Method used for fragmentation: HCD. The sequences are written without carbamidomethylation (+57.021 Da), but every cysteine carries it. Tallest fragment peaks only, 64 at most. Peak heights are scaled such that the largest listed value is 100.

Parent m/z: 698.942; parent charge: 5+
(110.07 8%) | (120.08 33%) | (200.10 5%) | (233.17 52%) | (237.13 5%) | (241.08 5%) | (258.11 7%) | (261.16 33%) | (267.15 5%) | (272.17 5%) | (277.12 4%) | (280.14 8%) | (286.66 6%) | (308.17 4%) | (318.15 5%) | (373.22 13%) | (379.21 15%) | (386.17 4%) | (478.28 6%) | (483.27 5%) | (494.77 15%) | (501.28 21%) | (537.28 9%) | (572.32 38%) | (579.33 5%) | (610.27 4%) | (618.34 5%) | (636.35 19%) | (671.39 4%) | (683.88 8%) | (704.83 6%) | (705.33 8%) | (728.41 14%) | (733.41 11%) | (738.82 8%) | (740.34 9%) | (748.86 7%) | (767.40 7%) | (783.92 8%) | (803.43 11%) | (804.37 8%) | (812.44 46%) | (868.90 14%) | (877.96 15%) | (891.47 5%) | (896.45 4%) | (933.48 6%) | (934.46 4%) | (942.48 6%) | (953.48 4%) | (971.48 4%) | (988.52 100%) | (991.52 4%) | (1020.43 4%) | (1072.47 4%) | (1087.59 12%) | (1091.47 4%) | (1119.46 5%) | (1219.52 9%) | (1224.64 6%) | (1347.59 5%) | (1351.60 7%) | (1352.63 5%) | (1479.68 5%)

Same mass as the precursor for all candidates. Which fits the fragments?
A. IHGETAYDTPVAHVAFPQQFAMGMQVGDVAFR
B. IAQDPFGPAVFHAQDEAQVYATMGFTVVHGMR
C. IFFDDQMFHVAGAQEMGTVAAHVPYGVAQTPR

(C)
The counts of b and y ions that match are 2 for A, 1 for B and 24 for C.

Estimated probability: 99%
Peak identities: immonium H 110.07 | immonium F 120.08 | internal-AQ 200.10 | a2 233.17 | internal-HV 237.13 | internal-QE 258.11 | b2 261.16 | y2 272.17 | internal-AAH 280.14 | y5^2+ 286.66 | internal-HVA 308.17 | internal-PYG 318.15 | y3 373.22 | internal-VAAH 379.21 | internal-GAQE 386.17 | y4-H2O 483.27 | y9^2+ 494.77 | y4 501.28 | y5 572.32 | y6 671.39 | b12^2+ 704.83 | b12^2+ isotope 705.33 | y7 728.41 | y14^2+ 733.41 | b13^2+ 740.34 | y15^2+ 783.92 | y16-H2O^2+ 803.43 | b14^2+ 804.37 | y16^2+ 812.44 | b15^2+ 868.90 | y17^2+ 877.96 | y8 891.47 | y18-H2O^2+ 933.48 | y18^2+ 942.48 | y9 988.52 | y10 1087.59 | y11 1224.64 | b11 1351.60 | b13 1479.68